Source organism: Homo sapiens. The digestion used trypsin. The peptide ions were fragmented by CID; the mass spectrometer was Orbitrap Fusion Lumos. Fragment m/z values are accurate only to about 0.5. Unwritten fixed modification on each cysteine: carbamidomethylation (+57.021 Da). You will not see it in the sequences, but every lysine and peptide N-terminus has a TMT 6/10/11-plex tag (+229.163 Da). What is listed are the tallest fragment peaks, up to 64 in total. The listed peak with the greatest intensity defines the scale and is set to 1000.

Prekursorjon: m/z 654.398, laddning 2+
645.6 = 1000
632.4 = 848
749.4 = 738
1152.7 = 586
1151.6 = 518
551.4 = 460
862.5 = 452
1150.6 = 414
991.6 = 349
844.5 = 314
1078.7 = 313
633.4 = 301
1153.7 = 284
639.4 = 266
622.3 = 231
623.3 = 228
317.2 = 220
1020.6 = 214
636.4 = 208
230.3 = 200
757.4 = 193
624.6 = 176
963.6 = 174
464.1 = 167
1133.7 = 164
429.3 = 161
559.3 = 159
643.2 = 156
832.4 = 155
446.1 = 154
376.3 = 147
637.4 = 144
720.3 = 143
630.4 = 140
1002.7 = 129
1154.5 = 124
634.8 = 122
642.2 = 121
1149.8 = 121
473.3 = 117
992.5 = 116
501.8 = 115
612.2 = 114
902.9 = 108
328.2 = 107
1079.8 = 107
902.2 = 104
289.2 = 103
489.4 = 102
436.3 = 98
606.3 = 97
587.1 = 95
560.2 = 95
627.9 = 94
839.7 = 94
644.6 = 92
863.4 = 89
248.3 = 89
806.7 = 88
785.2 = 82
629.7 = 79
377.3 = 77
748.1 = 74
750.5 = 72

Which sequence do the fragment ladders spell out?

The precursor at m/z 654.398 with charge 2+ has a neutral mass of 1306.781 Da.

Here is the y series, read from the C-terminus and starting from water plus a proton (19.018):
y? 559.3: +540.3 = an open gap
y? 757.4: +198.1 = maybe P + T, or V + V; order not shown
y? 844.5: +87.1 = S
y? 991.6: +147.1 = F
The gap from the last y ion to the whole peptide (MH+) is 316.2, which corresponds to S with the terminal +229.16

Beginning at a proton (1.007), read the b ions from the N-terminus:
b1 317.2: +316.2 = S with the terminal +229.16
b2 464.1: +146.9 = F
b3 551.4: +87.3 = S
b5 749.4: +198.0 = maybe P + T, or V + V; order not shown
b6 862.5: +113.1 = L/I
b7 963.6: +101.1 = T
b8 1020.6: +57.0 = G
b9 1133.7: +113.1 = L/I
From: last b ion; to: whole peptide (MH+ - H2O); difference: 156.1 = R

These steps get as far as SFS[198.0]LTGLR, leaving the gaps open. Leu and Ile weigh the same, so both are written L.

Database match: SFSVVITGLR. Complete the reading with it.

- VV: calculated 198.137, observed 198.0
Total: 1306.781 Da calculated, 1306.781 Da from the precursor.

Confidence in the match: 99%
Ion assignments: a1 (289.2), b1 (317.2), y3-NH3 (328.2), y4-NH3 (429.3), a2 (436.3), y4 or b2-H2O (446.1), b2 (464.1), b3 (551.4), y5 (559.3), b4-H2O (632.4), b4-H2O 13C (633.4), p-H2O 2+ (645.6), b5 (749.4), b5 13C (750.5), y7 (757.4), y8 (844.5), b6 (862.5), b6 13C (863.4), b7 (963.6), y9 (991.6), y9 13C (992.5), b8 (1020.6), b9 (1133.7)